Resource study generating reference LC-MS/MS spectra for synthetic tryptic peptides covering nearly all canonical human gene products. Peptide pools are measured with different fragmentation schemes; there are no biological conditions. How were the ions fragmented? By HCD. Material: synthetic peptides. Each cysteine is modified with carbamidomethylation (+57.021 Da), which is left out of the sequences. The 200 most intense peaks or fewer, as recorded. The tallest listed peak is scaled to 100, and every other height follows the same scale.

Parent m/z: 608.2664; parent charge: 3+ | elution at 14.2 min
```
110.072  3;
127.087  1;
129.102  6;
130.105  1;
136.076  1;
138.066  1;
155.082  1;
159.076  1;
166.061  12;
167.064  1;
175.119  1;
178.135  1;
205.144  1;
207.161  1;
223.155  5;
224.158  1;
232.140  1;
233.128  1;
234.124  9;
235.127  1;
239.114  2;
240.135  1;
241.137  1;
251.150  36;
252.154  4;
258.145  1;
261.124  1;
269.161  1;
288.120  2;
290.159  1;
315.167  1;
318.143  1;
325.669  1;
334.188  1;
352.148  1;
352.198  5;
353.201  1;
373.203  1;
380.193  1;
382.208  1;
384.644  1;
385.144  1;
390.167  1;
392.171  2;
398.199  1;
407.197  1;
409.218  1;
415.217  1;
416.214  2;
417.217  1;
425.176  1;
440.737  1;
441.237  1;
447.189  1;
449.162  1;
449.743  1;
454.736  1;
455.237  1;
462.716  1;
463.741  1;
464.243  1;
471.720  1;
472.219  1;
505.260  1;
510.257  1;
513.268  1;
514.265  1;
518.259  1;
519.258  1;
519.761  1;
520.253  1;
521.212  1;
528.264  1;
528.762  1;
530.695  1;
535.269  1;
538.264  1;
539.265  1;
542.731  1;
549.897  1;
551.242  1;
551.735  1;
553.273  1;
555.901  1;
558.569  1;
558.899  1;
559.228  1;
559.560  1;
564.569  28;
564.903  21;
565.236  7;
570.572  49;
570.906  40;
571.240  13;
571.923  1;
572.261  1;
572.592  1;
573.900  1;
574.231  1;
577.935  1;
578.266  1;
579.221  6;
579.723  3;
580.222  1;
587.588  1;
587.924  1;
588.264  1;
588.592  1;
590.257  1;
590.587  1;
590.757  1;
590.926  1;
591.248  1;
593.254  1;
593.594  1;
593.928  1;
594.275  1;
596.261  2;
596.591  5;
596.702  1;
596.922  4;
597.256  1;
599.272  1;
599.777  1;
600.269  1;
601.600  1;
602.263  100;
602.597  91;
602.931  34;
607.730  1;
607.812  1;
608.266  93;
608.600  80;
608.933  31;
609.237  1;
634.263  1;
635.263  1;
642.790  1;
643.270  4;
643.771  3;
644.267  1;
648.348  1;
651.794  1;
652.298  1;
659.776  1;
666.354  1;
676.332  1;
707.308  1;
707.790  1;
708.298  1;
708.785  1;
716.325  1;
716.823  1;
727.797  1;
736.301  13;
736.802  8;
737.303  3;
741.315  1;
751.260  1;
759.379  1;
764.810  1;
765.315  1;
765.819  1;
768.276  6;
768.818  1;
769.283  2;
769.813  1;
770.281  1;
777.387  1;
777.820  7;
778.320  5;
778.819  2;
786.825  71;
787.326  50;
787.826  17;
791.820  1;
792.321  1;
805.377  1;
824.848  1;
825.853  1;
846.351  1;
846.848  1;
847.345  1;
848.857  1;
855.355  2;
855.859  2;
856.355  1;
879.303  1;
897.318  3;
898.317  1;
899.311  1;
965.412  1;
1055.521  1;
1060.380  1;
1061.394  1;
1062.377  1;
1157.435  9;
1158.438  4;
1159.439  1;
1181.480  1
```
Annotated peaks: 175.119 -> y1 +R; 232.140 -> y2 +G; 392.171 -> y3 +C; 521.212 -> y4 +E; 768.276 -> y6 +CS; 384.644 -> y6^2; 897.318 -> y7 +E; 449.162 -> y7^2; 1060.380 -> y8 +Y; 530.695 -> y8^2; 1157.435 -> y9 +P; 579.221 -> y9^2; 643.270 -> y10^2 +K; 707.790 -> y11^2 +E; 736.301 -> y12^2 +G; 786.825 -> y13^2 +T; 855.355 -> y14^2 +H; 570.572 -> y14^3; 251.150 -> b2 +IH; 352.198 -> b3 +T; 409.218 -> b4 +G; 538.264 -> b5 +E; 666.354 -> b6 +K; 382.208 -> b7^2 +P; 463.741 -> b8^2 +Y; 1055.521 -> b9 +E; 528.264 -> b9^2; 651.794 -> b11^2 +CS; 824.848 -> b14^2 +ECG; 879.303 -> y7-H2O; 634.263 -> y10-H2O^2; 777.820 -> y13-H2O^2; 846.351 -> y14-H2O^2; 846.848 -> y14-NH3^2; 334.188 -> b3-H2O; 520.253 -> b5-H2O; 648.348 -> b6-H2O; 373.203 -> b7-H2O^2; 454.736 -> b8-H2O^2; 519.258 -> b9-H2O^2; 599.272 -> b10-H2O^2; 642.790 -> b11-H2O^2; 707.308 -> b12-H2O^2; 223.155 -> a2; 602.263 -> precursor-H2O^3; 608.266 -> precursor^3; 159.076 -> int. TG; 233.128 -> int. PY-CO; 239.114 -> int. HT; 240.135 -> int. EK-H2O; 258.145 -> int. EK; 261.124 -> int. PY; 288.120 -> int. TGE; 315.167 -> int. GEK; 390.167 -> int. PYE; 416.214 -> int. TGEK; 425.176 -> int. HTGE; 518.259 -> int. EKPY; 110.072 -> imm(H); 136.076 -> imm(Y); 224.158 -> a2 isotope; 241.137 -> int. EK-H2O isotope; 252.154 -> b2 isotope; 353.201 -> b3 isotope; 385.144 -> y6^2 isotope; 417.217 -> int. TGEK isotope; 455.237 -> b8-H2O^2 isotope; 464.243 -> b8^2 isotope; 519.761 -> b9-H2O^2 isotope; 528.762 -> b9^2 isotope; 539.265 -> b5 isotope; 570.906 -> y14^3 isotope; 571.240 -> y14^3 2nd isotope; 579.723 -> y9^2 isotope; 580.222 -> y9^2 2nd isotope; 599.777 -> b10-H2O^2 isotope; 602.597 -> precursor-H2O^3 isotope; 602.931 -> precursor-H2O^3 2nd isotope; 608.600 -> precursor^3 isotope; 608.933 -> precursor^3 2nd isotope; 643.771 -> y10^2 isotope; 644.267 -> y10^2 2nd isotope; 652.298 -> b11^2 isotope; 736.802 -> y12^2 isotope; 737.303 -> y12^2 2nd isotope; 769.283 -> y6 isotope; 770.281 -> y6 2nd isotope; 778.320 -> y13-H2O^2 isotope; 778.819 -> y13-H2O^2 2nd isotope; 787.326 -> y13^2 isotope; 787.826 -> y13^2 2nd isotope; 847.345 -> y14-NH3^2 isotope; 855.859 -> y14^2 isotope; 856.355 -> y14^2 2nd isotope; 898.317 -> y7 isotope; 1158.438 -> y9 isotope; 1159.439 -> y9 2nd isotope
Interpretation: IHTGEKPYECSECGR (99%)
Chemical formula: C74H115N23O27S2
Calculated monoisotopic mass: 1821.7774 Da
Matched intensity: 86%